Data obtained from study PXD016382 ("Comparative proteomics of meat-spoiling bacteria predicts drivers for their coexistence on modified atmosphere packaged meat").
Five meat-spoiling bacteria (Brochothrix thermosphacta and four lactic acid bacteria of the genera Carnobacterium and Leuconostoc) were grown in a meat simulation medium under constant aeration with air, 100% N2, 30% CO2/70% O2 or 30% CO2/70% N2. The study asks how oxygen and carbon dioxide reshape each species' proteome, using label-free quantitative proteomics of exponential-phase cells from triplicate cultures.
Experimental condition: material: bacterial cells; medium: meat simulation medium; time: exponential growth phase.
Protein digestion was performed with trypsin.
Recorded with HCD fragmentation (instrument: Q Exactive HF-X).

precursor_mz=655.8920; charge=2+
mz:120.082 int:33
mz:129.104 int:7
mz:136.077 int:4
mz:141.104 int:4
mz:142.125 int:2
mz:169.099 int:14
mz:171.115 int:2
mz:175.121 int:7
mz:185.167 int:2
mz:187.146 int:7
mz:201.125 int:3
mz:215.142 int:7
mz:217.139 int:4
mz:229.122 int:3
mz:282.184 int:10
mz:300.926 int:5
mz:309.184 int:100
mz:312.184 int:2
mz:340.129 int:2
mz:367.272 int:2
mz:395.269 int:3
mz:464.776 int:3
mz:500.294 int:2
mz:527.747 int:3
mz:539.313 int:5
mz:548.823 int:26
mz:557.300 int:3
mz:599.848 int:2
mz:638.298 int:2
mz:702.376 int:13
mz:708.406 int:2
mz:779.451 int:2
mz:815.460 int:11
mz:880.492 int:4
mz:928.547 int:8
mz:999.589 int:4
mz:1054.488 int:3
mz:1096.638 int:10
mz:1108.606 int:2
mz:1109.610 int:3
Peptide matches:
- ITPALLYNIHR (confident)
Modifications: none | Chemical formula: C61H99N17O15 | Mass error: +14.3 ppm | Share of listed intensity explained: 37% | Bond coverage: 8 of 10 | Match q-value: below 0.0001 | Observed mass: 1309.769 Da | Order not fixed by the main ion series: I1-T2, N8-I9
Ion assignments: {"y9 2+": 548.823, "y5": 702.376, "y6": 815.460, "internal PAL": 282.184, "y9": 1096.638, "y7": 928.547, "y1": 175.121, "a2": 187.146, "b2": 215.142, "y4": 539.313, "imm. Y": 136.077, "b9": 999.589, "internal PALL": 395.269, "y7 2+": 464.776, "y2": 312.184, "y8 2+": 500.294}